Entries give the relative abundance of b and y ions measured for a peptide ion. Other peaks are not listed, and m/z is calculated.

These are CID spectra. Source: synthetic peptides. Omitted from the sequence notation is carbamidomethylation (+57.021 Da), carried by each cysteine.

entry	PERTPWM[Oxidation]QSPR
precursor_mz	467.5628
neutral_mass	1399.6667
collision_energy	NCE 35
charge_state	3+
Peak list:
{136.59, 3} y2(2+)
{175.12, 10} y1
{227.10, 11} b2
{242.63, 5} b4(2+)
{244.13, 5} y4(2+)
{272.17, 22} y2
{291.16, 3} b5(2+)
{317.65, 6} y5(2+)
{359.20, 33} y3
{383.20, 14} b3
{384.20, 30} b6(2+)
{410.69, 13} y6(2+)
{457.71, 100} b7(2+)
{459.22, 92} y7(2+)
{484.25, 8} b4
{487.26, 56} y4
{509.74, 5} y8(2+)
{521.74, 13} b8(2+)
{565.26, 17} b9(2+)
{581.30, 5} b5
{587.79, 73} y9(2+)
{613.78, 8} b10(2+)
{634.30, 33} y5
{652.31, 46} y10(2+)
{767.38, 11} b6
{820.38, 5} y6
{914.42, 3} b7

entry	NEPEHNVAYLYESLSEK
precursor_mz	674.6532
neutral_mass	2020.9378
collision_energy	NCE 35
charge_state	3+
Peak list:
{244.09, 3} b2
{276.16, 3} y2
{363.19, 31} y3
{410.68, 6} b7(2+)
{428.21, 11} y7(2+)
{446.20, 8} b8(2+)
{476.27, 14} y4
{484.75, 10} y8(2+)
{527.73, 47} b9(2+)
{563.30, 32} y5
{566.28, 19} y9(2+)
{584.28, 100} b10(2+)
{601.80, 2} y10(2+)
{607.25, 2} b5
{665.81, 61} b11(2+)
{692.35, 44} y6
{721.29, 2} b6
{730.33, 43} b12(2+)
{773.84, 24} b13(2+)
{776.89, 2} y13(2+)
{820.36, 4} b7
{830.39, 30} b14(2+)
{855.41, 83} y7
{873.90, 13} b15(2+)
{889.93, 42} y15(2+)
{891.40, 33} b8
{938.42, 9} b16(2+)
{968.49, 16} y8
{1054.46, 17} b9
{1131.56, 11} y9
{1167.54, 9} b10
{1202.59, 1} y10

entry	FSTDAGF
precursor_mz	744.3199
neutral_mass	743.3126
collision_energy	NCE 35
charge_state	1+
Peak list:
{223.11, 2} y2
{235.11, 5} b2
{294.14, 5} y3
{409.17, 8} y4
{451.18, 36} b4
{510.22, 27} y5
{522.22, 100} b5
{579.24, 74} b6
{597.25, 17} y6

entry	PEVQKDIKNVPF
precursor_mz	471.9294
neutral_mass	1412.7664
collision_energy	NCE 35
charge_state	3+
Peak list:
{166.09, 2} y1
{227.10, 20} b2
{263.14, 83} y2
{291.67, 2} b5(2+)
{326.17, 10} b3
{349.18, 16} b6(2+)
{359.22, 11} y6(2+)
{362.21, 3} y3
{405.72, 11} b7(2+)
{416.73, 79} y7(2+)
{454.23, 44} b4
{476.25, 1} y4
{480.78, 3} y8(2+)
{526.79, 7} b9(2+)
{544.81, 11} y9(2+)
{576.32, 100} b10(2+)
{582.32, 12} b5
{594.34, 50} y10(2+)
{604.35, 13} y5
{624.85, 16} b11(2+)
{658.86, 34} y11(2+)
{697.35, 6} b6
{717.43, 11} y6
{810.44, 7} b7
{832.46, 7} y7
{938.53, 4} b8

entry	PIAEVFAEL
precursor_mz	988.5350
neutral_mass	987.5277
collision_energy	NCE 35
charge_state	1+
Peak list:
{411.22, 11} b4
{510.29, 20} b5
{578.32, 2} y5
{657.36, 28} b6
{707.36, 2} y6
{728.40, 44} b7
{778.40, 2} y7
{857.44, 100} b8

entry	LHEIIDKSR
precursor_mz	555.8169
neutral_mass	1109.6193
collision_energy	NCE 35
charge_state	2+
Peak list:
{175.12, 3} y1
{251.15, 48} b2
{262.15, 2} y2
{380.19, 37} b3
{390.25, 39} y3
{430.75, 2} y7(2+)
{468.76, 1} b8(2+)
{493.28, 13} b4
{499.27, 66} y8(2+)
{505.27, 15} y4
{606.36, 8} b5
{618.36, 28} y5
{721.39, 26} b6
{731.44, 41} y6
{849.48, 2} b7
{860.48, 100} y7
{936.51, 2} b8

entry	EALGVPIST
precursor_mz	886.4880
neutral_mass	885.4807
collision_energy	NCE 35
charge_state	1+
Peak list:
{417.23, 100} y4
{470.26, 16} b5
{516.30, 3} y5
{567.31, 3} b6
{573.32, 4} y6
{680.40, 22} b7
{686.41, 9} y7
{767.43, 27} b8

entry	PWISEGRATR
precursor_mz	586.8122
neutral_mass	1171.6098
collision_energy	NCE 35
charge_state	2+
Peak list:
{175.12, 12} y1
{276.17, 9} y2
{280.67, 5} y5(2+)
{284.14, 90} b2
{345.19, 100} y6(2+)
{347.20, 10} y3
{388.70, 2} y7(2+)
{397.22, 21} b3
{413.71, 9} b7(2+)
{445.25, 19} y8(2+)
{449.23, 3} b8(2+)
{484.26, 9} b4
{499.76, 17} b9(2+)
{503.30, 3} y4
{538.29, 34} y9(2+)
{560.33, 48} y5
{613.30, 7} b5
{689.37, 9} y6
{776.40, 21} y7
{826.42, 10} b7
{889.48, 16} y8
{897.46, 5} b8
{998.51, 33} b9

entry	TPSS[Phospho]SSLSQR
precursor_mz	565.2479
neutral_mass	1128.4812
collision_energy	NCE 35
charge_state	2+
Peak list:
{175.12, 14} y1
{199.11, 18} b2
{286.14, 9} b3
{295.67, 2} y5(2+)
{303.18, 13} y2
{339.18, 1} y6(2+)
{390.21, 61} y3
{422.68, 3} y7(2+)
{453.14, 6} b4
{466.20, 31} y8(2+)
{503.29, 26} y4
{514.72, 100} y9(2+)
{540.17, 14} b5
{590.33, 27} y5
{677.36, 30} y6
{740.29, 4} b7
{827.32, 2} b8
{844.36, 12} y7
{931.39, 17} y8
{955.38, 4} b9
{1028.44, 1} y9

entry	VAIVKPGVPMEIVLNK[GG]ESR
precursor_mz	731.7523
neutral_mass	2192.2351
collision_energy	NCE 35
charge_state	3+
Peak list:
{256.18, 1} b5(2+)
{262.15, 16} y2
{284.20, 16} b3
{317.17, 2} y4(2+)
{333.22, 1} b7(2+)
{374.19, 5} y5(2+)
{382.76, 17} b8(2+)
{383.27, 18} b4
{391.19, 16} y3
{431.28, 20} b9(2+)
{480.27, 13} y7(2+)
{496.80, 3} b10(2+)
{511.36, 12} b5
{536.81, 8} y8(2+)
{561.32, 46} b11(2+)
{601.33, 10} y9(2+)
{608.41, 7} b6
{617.87, 35} b12(2+)
{633.33, 28} y4
{665.43, 11} b7
{666.85, 9} y10(2+)
{667.40, 23} b13(2+)
{715.38, 36} y11(2+)
{723.94, 8} b14(2+)
{747.37, 84} y5
{764.50, 40} b8
{780.96, 3} b15(2+)
{793.42, 3} y13(2+)
{841.95, 100} y14(2+)
{860.46, 87} y6
{861.56, 36} b9
{902.03, 10} b16(2+)
{906.00, 35} y15(2+)
{955.53, 12} y16(2+)
{959.53, 49} y7
{966.55, 22} b17(2+)
{992.60, 8} b10
{1010.07, 17} b18(2+)
{1012.07, 24} y17(2+)
{1047.59, 4} y18(2+)
{1072.61, 12} y8
{1121.64, 24} b11
{1201.65, 6} y9
{1234.72, 13} b12
{1333.79, 9} b13
{1429.75, 3} y11
{1446.88, 3} b14

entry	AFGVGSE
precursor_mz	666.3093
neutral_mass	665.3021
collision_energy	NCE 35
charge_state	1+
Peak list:
{219.11, 14} b2
{235.09, 7} y2
{276.13, 39} b3
{292.11, 15} y3
{375.20, 81} b4
{391.18, 33} y4
{432.22, 46} b5
{448.20, 100} y5
{519.26, 57} b6
{595.27, 7} y6